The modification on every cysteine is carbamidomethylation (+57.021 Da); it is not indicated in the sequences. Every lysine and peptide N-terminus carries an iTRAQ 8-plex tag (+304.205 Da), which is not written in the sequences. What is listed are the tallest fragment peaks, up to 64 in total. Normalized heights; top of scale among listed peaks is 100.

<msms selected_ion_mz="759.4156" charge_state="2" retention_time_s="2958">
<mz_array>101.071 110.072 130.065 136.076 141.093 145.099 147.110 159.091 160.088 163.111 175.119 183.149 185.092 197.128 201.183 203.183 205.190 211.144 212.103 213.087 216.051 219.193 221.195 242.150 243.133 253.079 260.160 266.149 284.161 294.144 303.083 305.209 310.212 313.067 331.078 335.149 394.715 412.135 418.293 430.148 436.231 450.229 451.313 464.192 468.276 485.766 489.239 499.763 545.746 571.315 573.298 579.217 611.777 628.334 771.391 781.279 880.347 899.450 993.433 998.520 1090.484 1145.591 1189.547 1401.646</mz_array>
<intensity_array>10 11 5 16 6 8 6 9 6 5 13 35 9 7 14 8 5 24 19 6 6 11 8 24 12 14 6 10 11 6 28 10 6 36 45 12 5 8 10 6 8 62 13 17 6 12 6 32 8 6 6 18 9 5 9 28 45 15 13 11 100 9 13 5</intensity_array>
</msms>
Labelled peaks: 260.160 is y2 +QL, 571.315 is b2 +HE, 771.391 is b4 +AE, 899.450 is b5 +Q, 450.229 is b5++, 998.520 is b6 +V, 499.763 is b6++, 1145.591 is b7 +F, 573.298 is b7++, 242.150 is y2-H2O, 243.133 is y2-NH3, 101.071 is imm. Q, 110.072 is imm. H
First choice: HEAEQVFLQL - 0.99
Mods: only the fixed ones
Molecular formula: C62[13C]7H108N17[15N]O20
Explained intensity: 22%
Cleavages seen: 6 of 9
From protein: Exportin-4 (C7M84_012566, A0A3R7SP92)
Position in protein: 18-27
Organism: Penaeus vannamei
Measured neutral mass: 1516.817 Da
Stretches of unproven order: H1-E2, A3-E4, Q9-L10

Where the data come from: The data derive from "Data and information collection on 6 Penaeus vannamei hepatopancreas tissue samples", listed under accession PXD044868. The sample analysed here came from Penaeus vannamei. Conditions of this sample: material: hepatopancreas; treatment: white spot syndrome virus infection; time: 12 h post infection. Enzymatic digestion was performed using trypsin. The data come from Q Exactive HF.